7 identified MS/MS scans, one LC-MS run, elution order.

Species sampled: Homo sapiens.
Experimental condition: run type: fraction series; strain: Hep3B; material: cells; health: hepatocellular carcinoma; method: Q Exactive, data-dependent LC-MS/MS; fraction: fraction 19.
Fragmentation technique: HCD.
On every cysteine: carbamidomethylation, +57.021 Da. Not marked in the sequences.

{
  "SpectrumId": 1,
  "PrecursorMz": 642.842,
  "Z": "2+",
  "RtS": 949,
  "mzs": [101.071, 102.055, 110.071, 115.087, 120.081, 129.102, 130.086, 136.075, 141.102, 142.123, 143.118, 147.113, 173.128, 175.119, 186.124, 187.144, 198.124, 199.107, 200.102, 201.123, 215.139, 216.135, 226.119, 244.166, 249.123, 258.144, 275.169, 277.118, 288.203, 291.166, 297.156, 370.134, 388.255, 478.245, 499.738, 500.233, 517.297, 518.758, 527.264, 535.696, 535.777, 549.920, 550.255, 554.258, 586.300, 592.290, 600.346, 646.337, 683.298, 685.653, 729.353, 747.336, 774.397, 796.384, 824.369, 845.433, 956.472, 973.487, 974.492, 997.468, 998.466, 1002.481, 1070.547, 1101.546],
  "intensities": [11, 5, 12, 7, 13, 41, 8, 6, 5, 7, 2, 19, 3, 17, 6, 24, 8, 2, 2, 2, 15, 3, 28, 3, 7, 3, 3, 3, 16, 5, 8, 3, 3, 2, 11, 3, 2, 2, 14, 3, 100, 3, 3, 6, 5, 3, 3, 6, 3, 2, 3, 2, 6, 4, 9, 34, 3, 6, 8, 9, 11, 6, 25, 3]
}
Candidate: ITPQAQEELQK
How sure: 99%
Other candidates: none
Bonds covered: 10 of 10
Marked peaks:
mz,ion
101.071,Imm-Q
102.055,Imm-E
129.102,y1-H2O
130.086,y1-NH3
147.113,y1
187.144,a2
198.124,internal PQ-CO
199.107,internal TP
200.102,internal QA
215.139,b2
226.119,internal PQ
258.144,y2-NH3
275.169,y2
297.156,internal PQA
388.255,y3
478.245,y8-H2O++
500.233,internal QEEL
517.297,y4
527.264,y9-NH3++
535.777,y9++
554.258,internal PQAQE
586.300,y10++
646.337,y5
683.298,internal PQAQEE
774.397,y6
845.433,y7
956.472,y8-NH3
973.487,y8
974.492,y8 iso1
1070.547,y9

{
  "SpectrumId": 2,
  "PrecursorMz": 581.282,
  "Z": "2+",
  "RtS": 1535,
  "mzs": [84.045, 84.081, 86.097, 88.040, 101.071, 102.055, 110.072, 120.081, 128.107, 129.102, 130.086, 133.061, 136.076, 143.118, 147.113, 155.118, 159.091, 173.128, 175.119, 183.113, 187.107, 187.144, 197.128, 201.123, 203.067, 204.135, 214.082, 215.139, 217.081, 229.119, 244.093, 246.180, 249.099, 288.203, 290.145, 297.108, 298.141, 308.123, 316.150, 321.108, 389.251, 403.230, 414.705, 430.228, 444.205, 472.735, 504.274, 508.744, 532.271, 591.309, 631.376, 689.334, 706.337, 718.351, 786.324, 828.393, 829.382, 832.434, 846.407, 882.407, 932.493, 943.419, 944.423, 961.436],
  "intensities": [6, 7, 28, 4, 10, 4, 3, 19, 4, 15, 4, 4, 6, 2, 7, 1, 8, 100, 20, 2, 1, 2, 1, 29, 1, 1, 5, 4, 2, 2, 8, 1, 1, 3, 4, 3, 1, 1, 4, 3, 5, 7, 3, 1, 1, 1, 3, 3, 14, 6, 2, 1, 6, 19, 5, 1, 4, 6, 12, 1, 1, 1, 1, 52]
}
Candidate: TVDQWEIDR
How sure: 99%
Other candidates: none
Bonds covered: 7 of 8
Marked peaks:
mz,ion
84.045,Imm-E-H2O
86.097,Imm-L/I
88.040,Imm-D
101.071,Imm-Q
102.055,Imm-E
159.091,Imm-W
173.128,a2
175.119,y1
183.113,b2-H2O
201.123,b2
229.119,internal ID
244.093,internal DQ
290.145,y2
298.141,b3-H2O
316.150,b3
403.230,y3
414.705,y6-H2O++
444.205,b4
532.271,y4
718.351,y5
828.393,y6-H2O
829.382,y6-NH3
846.407,y6
943.419,y7-H2O
944.423,y7-H2O iso1
961.436,y7

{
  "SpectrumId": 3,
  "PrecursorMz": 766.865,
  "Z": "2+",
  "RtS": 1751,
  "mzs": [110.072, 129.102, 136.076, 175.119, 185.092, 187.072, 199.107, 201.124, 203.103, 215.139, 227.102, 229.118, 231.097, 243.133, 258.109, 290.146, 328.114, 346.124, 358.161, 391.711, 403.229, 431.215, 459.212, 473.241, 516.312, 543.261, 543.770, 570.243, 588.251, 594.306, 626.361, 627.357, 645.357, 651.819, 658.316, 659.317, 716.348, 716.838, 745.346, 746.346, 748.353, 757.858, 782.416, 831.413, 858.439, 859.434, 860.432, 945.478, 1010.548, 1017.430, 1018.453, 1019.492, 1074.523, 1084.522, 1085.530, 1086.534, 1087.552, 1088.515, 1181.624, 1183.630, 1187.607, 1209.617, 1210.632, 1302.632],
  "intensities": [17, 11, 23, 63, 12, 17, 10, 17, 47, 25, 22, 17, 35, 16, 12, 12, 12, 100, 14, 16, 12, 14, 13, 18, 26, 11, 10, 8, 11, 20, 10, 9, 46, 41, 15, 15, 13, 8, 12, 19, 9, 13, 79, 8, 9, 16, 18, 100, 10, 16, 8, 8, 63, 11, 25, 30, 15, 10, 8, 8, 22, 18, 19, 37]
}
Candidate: TEDLEYHELLDR
How sure: 99%
Other candidates: none
Bonds covered: 11 of 11
Marked peaks:
mz,ion
110.072,Imm-H
136.076,Imm-Y
175.119,y1
201.124,internal DL-CO
203.103,a2
215.139,internal LE-CO
229.118,internal DL
231.097,b2
243.133,internal LE
290.146,y2
328.114,b3-H2O
346.124,b3
358.161,internal EDL
391.711,y6++
403.229,y3
431.215,a4
459.212,b4
473.241,y7++
516.312,y4
570.243,b5-H2O
588.251,b5
594.306,y9++
645.357,y5
651.819,y10++
716.348,y11++
757.858,p-H2O++
782.416,y6
945.478,y7
1074.523,y8
1187.607,y9
1302.632,y10

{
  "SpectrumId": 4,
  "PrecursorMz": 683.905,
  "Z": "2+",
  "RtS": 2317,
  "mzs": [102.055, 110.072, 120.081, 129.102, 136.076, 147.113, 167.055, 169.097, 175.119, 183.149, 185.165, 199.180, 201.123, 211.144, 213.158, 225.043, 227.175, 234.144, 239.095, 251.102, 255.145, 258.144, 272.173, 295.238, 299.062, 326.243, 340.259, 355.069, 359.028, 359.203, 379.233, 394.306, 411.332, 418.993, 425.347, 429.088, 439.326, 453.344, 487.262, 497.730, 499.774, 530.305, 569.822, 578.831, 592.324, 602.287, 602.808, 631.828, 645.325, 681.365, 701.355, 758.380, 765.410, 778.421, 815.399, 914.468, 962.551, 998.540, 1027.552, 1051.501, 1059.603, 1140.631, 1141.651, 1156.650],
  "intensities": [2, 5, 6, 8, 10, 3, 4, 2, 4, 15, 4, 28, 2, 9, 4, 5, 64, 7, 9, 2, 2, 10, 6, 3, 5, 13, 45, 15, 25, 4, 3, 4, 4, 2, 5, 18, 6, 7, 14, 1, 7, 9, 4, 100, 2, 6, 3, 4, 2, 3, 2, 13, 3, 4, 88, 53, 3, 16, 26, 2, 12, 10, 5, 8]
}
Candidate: LLLLVGGVDQSPR
How sure: 99%
Other candidates: none
Bonds covered: 11 of 12
Marked peaks:
mz,ion
175.119,y1
185.165,internal LV-CO
199.180,a2
213.158,internal LV
227.175,b2
255.145,y2-NH3
272.173,y2
326.243,internal LLV
340.259,b3
359.203,y3
425.347,a4
439.326,internal LLLV
453.344,b4
487.262,y4
602.287,y5
701.355,y6
758.380,y7
815.399,y8
914.468,y9
1027.552,y10
1140.631,y11

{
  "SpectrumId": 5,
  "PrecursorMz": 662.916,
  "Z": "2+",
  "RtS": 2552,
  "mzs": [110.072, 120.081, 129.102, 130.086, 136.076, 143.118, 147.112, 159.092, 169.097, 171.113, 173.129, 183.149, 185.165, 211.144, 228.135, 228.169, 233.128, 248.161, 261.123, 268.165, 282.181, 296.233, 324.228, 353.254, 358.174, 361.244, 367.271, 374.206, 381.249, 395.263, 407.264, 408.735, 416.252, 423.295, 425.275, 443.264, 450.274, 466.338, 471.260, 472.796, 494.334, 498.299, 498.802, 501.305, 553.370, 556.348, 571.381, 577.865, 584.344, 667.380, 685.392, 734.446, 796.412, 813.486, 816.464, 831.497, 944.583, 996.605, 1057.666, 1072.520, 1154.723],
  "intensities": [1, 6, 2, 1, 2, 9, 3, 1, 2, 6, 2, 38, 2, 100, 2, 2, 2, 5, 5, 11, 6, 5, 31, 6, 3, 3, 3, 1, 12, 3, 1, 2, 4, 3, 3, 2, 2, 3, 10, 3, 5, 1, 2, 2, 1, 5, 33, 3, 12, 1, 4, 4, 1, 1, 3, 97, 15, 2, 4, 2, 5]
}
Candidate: VAPLIPYPLITK
How sure: 99%
Other candidates: none
Bonds covered: 9 of 11
Marked peaks:
mz,ion
129.102,y1-H2O
130.086,y1-NH3
136.076,Imm-Y
143.118,a2
147.112,y1
169.097,internal AP
171.113,b2
183.149,internal PL-CO
211.144,internal PL
233.128,internal PY-CO
248.161,y2
261.123,internal PY
268.165,b3
282.181,internal APL
324.228,internal PLI
353.254,a4
358.174,internal PYP
361.244,y3
374.206,internal IPY
381.249,b4
395.263,internal APLI
416.252,y7++
425.275,internal PLIT
466.338,a5
471.260,internal IPYP
472.796,y8++
494.334,b5
553.370,y5-H2O
571.381,y5
577.865,y10++
584.344,internal PLIPY
685.392,internal PYPLIT
734.446,y6
813.486,y7-H2O
831.497,y7
944.583,y8
1057.666,y9
1154.723,y10

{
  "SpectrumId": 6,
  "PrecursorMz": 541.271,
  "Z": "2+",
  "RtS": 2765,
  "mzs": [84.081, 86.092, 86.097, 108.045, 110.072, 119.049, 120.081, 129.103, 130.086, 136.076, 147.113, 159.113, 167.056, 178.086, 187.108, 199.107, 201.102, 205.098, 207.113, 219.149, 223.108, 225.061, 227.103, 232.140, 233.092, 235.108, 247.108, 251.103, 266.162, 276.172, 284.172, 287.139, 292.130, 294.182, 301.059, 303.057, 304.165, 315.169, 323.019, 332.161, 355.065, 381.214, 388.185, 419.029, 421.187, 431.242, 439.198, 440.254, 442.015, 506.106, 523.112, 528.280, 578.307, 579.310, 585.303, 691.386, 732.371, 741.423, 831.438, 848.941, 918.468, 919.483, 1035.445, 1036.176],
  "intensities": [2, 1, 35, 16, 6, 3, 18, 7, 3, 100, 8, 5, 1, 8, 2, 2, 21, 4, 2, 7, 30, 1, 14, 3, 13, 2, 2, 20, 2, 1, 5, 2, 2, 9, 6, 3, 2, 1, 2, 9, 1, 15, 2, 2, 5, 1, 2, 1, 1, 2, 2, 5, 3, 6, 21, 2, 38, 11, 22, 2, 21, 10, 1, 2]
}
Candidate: YSVFGFSFK
How sure: 99%
Other candidates: none
Bonds covered: 8 of 8
Marked peaks:
mz,ion
84.081,Imm-K-NH3
120.081,Imm-F
129.103,y1-H2O
130.086,y1-NH3
136.076,Imm-Y
147.113,y1
159.113,internal SV-CO
187.108,internal SV
205.098,internal FG
207.113,internal FS-CO
223.108,a2
233.092,b2-H2O
235.108,internal FS
251.103,b2
276.172,y2-H2O
292.130,internal GFS
294.182,y2
304.165,internal VFG
332.161,b3-H2O
381.214,y3
439.198,internal FGFS
528.280,y4
585.303,y5
732.371,y6
831.438,y7
918.468,y8

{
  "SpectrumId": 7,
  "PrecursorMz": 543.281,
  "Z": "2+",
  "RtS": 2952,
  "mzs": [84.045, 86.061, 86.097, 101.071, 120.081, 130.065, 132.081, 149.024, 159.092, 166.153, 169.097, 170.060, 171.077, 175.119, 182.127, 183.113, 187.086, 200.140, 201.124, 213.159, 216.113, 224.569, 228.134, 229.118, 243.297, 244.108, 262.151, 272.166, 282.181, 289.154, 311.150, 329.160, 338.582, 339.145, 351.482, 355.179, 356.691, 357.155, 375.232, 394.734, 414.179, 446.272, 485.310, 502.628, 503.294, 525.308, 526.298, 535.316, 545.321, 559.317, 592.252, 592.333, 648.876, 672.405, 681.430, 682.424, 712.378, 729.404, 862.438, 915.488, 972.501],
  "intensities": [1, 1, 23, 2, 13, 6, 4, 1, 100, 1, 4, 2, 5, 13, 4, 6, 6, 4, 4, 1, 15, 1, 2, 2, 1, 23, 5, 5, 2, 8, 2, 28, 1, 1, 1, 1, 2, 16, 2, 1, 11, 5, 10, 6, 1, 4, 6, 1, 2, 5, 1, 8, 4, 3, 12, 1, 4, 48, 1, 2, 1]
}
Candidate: (ac)-AGWWPALSR
How sure: 99%
Other candidates: none
Bonds covered: 8 of 8
Marked peaks:
mz,ion
86.061,a1
86.097,Imm-L/I
159.092,Imm-W
169.097,internal PA
171.077,b2
175.119,y1
183.113,internal LS-H2O
201.124,internal LS
216.113,internal GW-CO
244.108,internal GW
262.151,y2
272.166,y5++
282.181,internal PAL
329.160,a3
339.145,b3-H2O
355.179,internal WPA
356.691,y6-NH3++
357.155,b3
375.232,y3
446.272,y4
526.298,y5-NH3
712.378,y6-NH3
729.404,y6
915.488,y7
972.501,y8